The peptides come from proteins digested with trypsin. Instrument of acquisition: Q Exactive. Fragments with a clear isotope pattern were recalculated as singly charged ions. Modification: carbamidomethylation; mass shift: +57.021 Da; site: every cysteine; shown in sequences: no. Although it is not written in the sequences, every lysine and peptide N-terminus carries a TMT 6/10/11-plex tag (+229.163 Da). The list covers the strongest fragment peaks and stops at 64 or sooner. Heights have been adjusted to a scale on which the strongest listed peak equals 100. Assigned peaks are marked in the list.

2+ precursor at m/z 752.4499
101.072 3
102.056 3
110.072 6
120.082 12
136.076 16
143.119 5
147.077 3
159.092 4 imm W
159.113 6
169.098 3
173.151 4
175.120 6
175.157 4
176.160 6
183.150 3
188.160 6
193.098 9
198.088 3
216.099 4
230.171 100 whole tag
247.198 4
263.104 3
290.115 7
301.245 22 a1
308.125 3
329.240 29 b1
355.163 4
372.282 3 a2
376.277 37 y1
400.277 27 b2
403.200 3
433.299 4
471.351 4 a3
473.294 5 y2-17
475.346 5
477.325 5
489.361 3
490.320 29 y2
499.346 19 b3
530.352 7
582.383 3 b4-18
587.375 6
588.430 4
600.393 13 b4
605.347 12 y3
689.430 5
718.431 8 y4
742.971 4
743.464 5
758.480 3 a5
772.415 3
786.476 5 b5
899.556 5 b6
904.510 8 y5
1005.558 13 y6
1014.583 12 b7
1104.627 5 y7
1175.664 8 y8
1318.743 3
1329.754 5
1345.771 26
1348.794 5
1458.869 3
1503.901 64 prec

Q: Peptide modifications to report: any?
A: No modifications to list.

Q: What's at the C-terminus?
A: It is lysine (K).

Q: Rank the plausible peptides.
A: VAVTWIDNK, very strong